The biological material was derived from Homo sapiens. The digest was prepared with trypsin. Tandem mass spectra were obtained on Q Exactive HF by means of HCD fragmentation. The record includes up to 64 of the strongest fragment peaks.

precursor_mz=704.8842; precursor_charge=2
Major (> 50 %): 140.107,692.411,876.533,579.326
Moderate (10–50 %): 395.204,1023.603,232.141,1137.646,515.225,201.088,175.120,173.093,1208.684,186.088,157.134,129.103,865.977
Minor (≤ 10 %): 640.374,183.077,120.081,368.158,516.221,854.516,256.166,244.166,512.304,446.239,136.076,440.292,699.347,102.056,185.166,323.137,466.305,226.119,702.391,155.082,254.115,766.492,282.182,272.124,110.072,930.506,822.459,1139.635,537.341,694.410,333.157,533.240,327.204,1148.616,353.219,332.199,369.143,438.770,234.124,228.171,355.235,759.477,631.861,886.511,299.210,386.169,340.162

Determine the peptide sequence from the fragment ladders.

In neutral form, the 2+ precursor at m/z 704.8842 has a mass of 1407.754 Da.

y series, C-terminal residue first, counted from water plus a proton (19.018):
y1 175.120: +156.102 = R
y2 232.141: +57.021 = G
y3 395.204: +163.063 = Y
y? 579.326: +184.122 = maybe A + L/I; order not shown
y? 692.411: +113.085 = L/I
y? 876.533: +184.122 = maybe A + L/I; order not shown
y? 1023.603: +147.070 = F
y? 1137.646: +114.043 = N
y? 1208.684: +71.038 = A
What is left from the last y ion to MH+: 200.08 = maybe A + E, or C + P; order not shown

For the b series, read from the N-terminus and start from a proton (1.007):
b2 201.088: +200.081 = maybe A + E, or C + P; order not shown
b3 272.124: +71.036 = A
b4 386.169: +114.045 = N
b5 533.240: +147.071 = F

Sequence with mass gaps: [200.081 Da]ANF[184.122 Da]L[184.122 Da]YGR. Leu and Ile weigh the same, so both are written L.

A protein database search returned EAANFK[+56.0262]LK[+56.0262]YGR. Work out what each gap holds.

Gap 200.081 -> EA (200.080)
Gap 184.122 -> K[+56.0262] (184.121)
Gap 184.122 -> K[+56.0262] (184.121)
Its calculated mass is 1407.751 Da, and the precursor gives 1407.754.

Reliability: highly likely
Fragment matches: {"692.41": "y5", "876.53": "y6", "579.33": "y4", "395.20": "y3", "1023.60": "y7", "232.14": "y2", "1137.65": "y8", "515.23": "b5-H2O", "201.09": "b2", "175.12": "y1", "173.09": "a2", "1208.68": "y9", "186.09": "internal AN", "183.08": "b2-H2O", "120.08": "immonium F", "368.16": "b4-H2O", "512.30": "y7(2+)", "446.24": "internal NFK[+56.0262]", "136.08": "immonium Y", "699.35": "b6-H2O", "102.06": "a1", "254.12": "b3-H2O", "272.12": "b3", "333.16": "internal ANF", "533.24": "b5", "332.20": "internal FK[+56.0262]", "369.14": "b4-NH3", "438.77": "y6(2+)", "386.17": "b4"}